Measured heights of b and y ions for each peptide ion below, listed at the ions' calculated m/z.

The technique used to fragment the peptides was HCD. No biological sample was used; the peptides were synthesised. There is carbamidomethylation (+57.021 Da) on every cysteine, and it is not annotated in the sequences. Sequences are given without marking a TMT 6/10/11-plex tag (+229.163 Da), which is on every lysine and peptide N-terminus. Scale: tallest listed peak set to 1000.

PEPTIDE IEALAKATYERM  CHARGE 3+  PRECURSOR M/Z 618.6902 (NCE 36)
150.058 [286] = y1
306.159 [857] = y2
343.254 [714] = b1
472.297 [714] = b2
542.860 [857] = b6++
564.308 [143] = y7++
578.379 [857] = b7++
599.826 [286] = y8++
628.903 [1000] = b8++
656.418 [286] = b4
691.887 [571] = y10++
699.313 [143] = y5
710.434 [428] = b9++
727.455 [143] = b5
756.408 [714] = y11++
770.350 [286] = y6
774.956 [1000] = b10++

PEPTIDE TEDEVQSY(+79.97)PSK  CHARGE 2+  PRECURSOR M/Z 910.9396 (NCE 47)
331.218 [240] = b1
376.276 [370] = y1
460.260 [230] = b2
463.308 [120] = y2
560.361 [560] = y3
575.287 [1000] = b3
704.330 [630] = b4
803.398 [230] = b5
890.422 [20] = y5
931.457 [150] = b6
1018.489 [80] = b7

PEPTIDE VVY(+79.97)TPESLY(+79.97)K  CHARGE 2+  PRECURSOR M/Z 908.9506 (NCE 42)
329.239 [1000] = b1
376.276 [430] = y1
428.307 [590] = b2
523.262 [10] = y6++
619.305 [200] = y2
671.337 [320] = b3
732.389 [80] = y3
772.384 [160] = b4
819.422 [190] = y4
998.480 [50] = b6
1045.517 [160] = y6
1146.565 [30] = y7

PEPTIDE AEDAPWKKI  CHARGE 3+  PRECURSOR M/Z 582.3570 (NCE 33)
301.207 [60] = b1
423.812 [30] = y3++
430.250 [60] = b2
489.360 [60] = y2
516.852 [20] = y4++
545.277 [550] = b3
565.379 [200] = y5++
600.897 [1000] = y6++
616.314 [110] = b4
628.856 [70] = b7++
658.411 [80] = y7++
722.932 [80] = y8++
846.618 [20] = y3
899.446 [20] = b6

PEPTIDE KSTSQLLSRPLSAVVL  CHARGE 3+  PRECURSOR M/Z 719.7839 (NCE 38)
132.102 [150] = y1
231.170 [283] = y2
294.218 [83] = b1++
388.258 [100] = b3++
431.774 [83] = b4++
495.803 [317] = b5++
552.345 [300] = b6++
587.428 [100] = b1
608.887 [250] = b7++
652.403 [100] = b8++
730.453 [117] = b9++
835.522 [67] = b11++
862.540 [33] = b4
879.038 [200] = b12++
914.556 [1000] = b13++
941.578 [117] = y9
964.091 [567] = b14++
990.598 [33] = b5
1013.625 [50] = b15++
1054.662 [100] = y10
1103.682 [33] = b6
1167.746 [50] = y11
1216.767 [33] = b7

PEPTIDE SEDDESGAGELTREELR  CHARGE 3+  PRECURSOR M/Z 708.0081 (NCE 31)
175.119 [150] = y1
288.203 [540] = y2
317.202 [20] = b1
417.246 [30] = y3
446.245 [20] = b2
458.764 [110] = y7++
546.288 [20] = y4
561.272 [130] = b3
659.341 [190] = y12++
676.299 [200] = b4
723.863 [460] = y13++
781.376 [200] = y14++
788.868 [50] = b13++
805.341 [140] = b5
838.890 [70] = y15++
853.389 [110] = b14++
903.411 [70] = y16++
917.911 [1000] = b15++
949.395 [70] = b7
974.453 [240] = b16++
1020.432 [30] = b8
1206.496 [60] = b10